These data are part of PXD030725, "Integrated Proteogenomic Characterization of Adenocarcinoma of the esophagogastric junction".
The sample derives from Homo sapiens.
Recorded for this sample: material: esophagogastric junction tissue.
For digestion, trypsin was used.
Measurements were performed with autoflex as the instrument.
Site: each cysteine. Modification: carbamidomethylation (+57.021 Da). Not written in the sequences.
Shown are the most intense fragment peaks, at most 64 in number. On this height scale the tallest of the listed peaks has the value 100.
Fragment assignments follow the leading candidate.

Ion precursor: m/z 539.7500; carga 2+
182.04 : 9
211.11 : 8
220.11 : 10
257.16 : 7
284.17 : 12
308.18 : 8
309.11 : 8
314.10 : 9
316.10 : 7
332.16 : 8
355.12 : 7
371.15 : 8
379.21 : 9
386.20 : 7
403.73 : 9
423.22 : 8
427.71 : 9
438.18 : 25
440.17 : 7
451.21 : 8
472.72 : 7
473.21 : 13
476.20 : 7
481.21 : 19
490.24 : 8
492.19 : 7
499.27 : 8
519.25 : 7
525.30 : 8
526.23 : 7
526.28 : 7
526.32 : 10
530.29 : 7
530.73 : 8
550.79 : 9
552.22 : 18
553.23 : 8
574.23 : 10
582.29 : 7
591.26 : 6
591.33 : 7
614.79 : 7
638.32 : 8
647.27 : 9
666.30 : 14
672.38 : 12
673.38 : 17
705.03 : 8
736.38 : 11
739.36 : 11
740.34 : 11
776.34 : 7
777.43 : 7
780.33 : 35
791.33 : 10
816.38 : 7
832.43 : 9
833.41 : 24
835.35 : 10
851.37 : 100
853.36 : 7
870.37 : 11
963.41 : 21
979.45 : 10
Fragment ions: 438.18 -> y3 +CMK, 552.22 -> y4 +N, 780.33 -> y6 +DL, 851.37 -> y7 +A, 481.21 -> y8-H2O^2, 211.11 -> b2-NH3
Shortlist:
1. VQADLNCMK, fairly confident, 95%
Mods: only the fixed ones
Mass error: -8.6 ppm
Matched intensity: 28%
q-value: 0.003
Protein: Beta-1,3-galactosyl-O-glycosyl-glycoprotein beta-1,6-N-acetylglucosaminyltransferase (GCNT1, Q02742)
Location: 193-201
Residues the ladder does not order: V1-Q2, D4-L5, C7-K9